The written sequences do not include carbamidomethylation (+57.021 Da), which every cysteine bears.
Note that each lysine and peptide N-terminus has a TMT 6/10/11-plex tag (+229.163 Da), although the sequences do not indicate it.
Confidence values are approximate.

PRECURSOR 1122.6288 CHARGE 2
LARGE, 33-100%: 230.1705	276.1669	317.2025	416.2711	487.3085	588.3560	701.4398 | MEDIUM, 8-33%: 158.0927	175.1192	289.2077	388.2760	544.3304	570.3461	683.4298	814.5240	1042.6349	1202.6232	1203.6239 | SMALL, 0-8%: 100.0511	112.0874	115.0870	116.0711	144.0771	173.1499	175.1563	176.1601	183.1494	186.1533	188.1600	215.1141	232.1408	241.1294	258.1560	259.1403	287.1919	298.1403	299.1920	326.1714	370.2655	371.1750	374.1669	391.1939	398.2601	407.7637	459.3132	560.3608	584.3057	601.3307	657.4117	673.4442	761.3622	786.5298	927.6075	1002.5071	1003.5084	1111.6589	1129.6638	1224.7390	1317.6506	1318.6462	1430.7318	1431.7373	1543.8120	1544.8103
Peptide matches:
#1 SVATLILDSLLQCPIDTR	very strong, 99%
Formula: C95[13C]4H171N24[15N]O31S | Calculated monoisotopic mass: 2243.2398 Da | Backbone bonds with an ion: 15 of 17 | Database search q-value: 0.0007 | Neutral mass: 2243.243 Da | Order not shown by the fragments: L11-Q12, P14-I15
Peak identities: 112.09 imm R-17 | 158.09 y1-17 | 175.12 y1 | 230.17 intact tag | 258.16 y2-18 | 259.14 y2-17 | 276.17 y2 | 289.21 a1 | 317.20 b1 | 326.17 int(PID) | 371.18 int(CPI) | 374.17 y3-17 | 388.28 a2 | 391.19 y3 | 398.26 b2-18 | 416.27 b2 | 459.31 a3 | 487.31 b3 | 560.36 a4 | 570.35 b4-18 | 584.31 y5-17 | 588.36 b4 | 601.33 y5 | 673.44 a5 | 683.43 b5-18 | 701.44 b5 | 761.36 y6 | 786.53 a6 | 814.52 b6 | 927.61 b7 | 1002.51 y8 | 1003.51 y8 iso1 | 1042.63 b8 | 1111.66 b9-18 | 1129.66 b9 | 1202.62 y10 | 1203.62 y10 iso1 | 1224.74 b10-18 | 1317.65 y11 | 1318.65 y11 iso1 | 1430.73 y12 | 1431.74 y12 iso1 | 1543.81 y13 | 1544.81 y13 iso1

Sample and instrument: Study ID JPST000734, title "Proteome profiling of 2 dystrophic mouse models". This sample is of Mus musculus origin. Conditions of this sample: strain: C57BL/6 background; material: tibialis anterior muscle; health: mixed: healthy and Duchenne muscular dystrophy models; multiplexed genotypes: wild type, mdx, mdx52 (3 mice each); fraction: IEF fraction 25. Digestion of the proteins employed trypsin. Acquisition: HCD on Q Exactive.